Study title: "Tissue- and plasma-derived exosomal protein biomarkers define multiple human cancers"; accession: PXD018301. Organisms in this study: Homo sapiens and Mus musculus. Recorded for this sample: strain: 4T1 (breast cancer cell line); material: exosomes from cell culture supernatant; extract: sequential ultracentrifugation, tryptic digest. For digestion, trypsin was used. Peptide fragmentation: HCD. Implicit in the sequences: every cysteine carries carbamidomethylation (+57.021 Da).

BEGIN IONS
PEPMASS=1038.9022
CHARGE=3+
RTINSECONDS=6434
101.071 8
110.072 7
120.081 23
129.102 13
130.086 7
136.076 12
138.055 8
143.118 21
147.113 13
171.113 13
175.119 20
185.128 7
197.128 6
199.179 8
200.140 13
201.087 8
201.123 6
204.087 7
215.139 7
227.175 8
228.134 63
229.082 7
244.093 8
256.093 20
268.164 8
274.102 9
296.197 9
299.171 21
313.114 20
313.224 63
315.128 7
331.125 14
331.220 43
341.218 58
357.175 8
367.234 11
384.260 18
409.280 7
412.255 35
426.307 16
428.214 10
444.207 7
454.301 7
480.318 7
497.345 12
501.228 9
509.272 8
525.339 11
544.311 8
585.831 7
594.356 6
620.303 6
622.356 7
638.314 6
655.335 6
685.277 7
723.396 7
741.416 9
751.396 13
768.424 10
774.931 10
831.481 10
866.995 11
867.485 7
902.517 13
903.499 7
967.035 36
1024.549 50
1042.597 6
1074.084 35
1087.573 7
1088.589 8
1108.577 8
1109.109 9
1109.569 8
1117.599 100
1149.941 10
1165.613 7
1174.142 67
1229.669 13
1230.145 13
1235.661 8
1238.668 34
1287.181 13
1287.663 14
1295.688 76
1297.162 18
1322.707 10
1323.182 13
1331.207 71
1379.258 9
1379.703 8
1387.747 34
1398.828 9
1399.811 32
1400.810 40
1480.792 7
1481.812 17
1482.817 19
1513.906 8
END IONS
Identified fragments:
1117.599 y21 2+
1295.688 y24 2+
1331.207 y25 2+
1174.142 y22 2+
313.224 a4
228.134 b3
341.218 b4
1024.549 y19 2+
331.220 y2
967.035 y18 2+
1074.084 y20 2+
412.255 internal ILAN
1238.668 y23 2+
1387.747 y26 2+
143.118 a2
299.171 internal LAN
175.119 y1
426.307 a5
1230.145 y23-NH3 2+
902.517 y17 2+
1287.181 y24-NH3 2+
171.113 b2
200.140 a3
751.396 b8-NH3
1229.669 y23-H2O 2+
497.345 a6
866.995 y16 2+
525.339 b6
774.931 y14 2+
768.424 b8
428.214 internal LANE
831.481 y15 2+
244.093 internal NE
227.175 internal IL
199.179 internal IL-CO
201.087 internal EA
357.175 internal NEL
454.301 b5
315.128 internal ANE
622.356 b7-NH3
1165.613 b12-NH3
444.207 internal NELS
585.831 y10 2+
110.072 immonium H
185.128 internal LA
201.123 internal LS
ID: IGGILANELSVDEAALHAAVIAINEAIDRR
Estimated probability: 99%
Molecular formula: C135H228N40O44 | Theoretical neutral mass: 3113.6833 Da | Intensity explained: 65% | Bond coverage: 18 of 29 | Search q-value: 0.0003 | Observed mass: 3113.685 Da | Order not fixed by the main ion series: I1-G2, H17-V20, I21-D28